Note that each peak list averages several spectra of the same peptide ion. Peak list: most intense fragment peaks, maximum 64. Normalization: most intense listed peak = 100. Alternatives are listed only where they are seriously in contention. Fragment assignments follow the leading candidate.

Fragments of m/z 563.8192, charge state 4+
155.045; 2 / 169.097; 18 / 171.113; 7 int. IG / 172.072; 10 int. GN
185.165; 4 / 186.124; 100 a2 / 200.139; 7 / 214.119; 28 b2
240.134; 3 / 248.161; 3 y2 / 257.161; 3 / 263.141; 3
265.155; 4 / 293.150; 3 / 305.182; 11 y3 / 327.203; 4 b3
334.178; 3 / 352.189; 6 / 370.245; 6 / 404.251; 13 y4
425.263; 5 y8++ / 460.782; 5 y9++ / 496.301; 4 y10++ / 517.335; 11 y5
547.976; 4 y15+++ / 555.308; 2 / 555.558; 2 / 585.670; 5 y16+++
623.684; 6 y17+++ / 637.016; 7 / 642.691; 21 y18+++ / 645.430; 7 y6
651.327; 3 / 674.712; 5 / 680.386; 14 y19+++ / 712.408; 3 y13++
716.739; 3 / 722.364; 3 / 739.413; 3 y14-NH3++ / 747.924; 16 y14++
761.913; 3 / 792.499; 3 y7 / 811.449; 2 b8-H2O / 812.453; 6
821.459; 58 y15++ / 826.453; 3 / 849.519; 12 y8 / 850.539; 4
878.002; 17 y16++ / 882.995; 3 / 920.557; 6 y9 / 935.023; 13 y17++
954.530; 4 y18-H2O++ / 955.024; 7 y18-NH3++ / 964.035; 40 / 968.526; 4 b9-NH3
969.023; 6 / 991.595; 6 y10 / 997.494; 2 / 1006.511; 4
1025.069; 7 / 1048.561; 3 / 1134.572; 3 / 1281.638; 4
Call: NVIGNIFARFEAAGFKIVGTK 99%
Theoretical neutral mass: 2251.2477 Da
Explained intensity: 70%
Bond coverage: 16 of 20
Protein: Nucleoside diphosphate kinase (ndk, P0A763)
Residues: 18-38
Taxon: Escherichia coli
Stretches of unproven order: N1-V2, R9-E11, T20-K21

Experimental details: The material is from Escherichia coli. Dissociation method: HCD.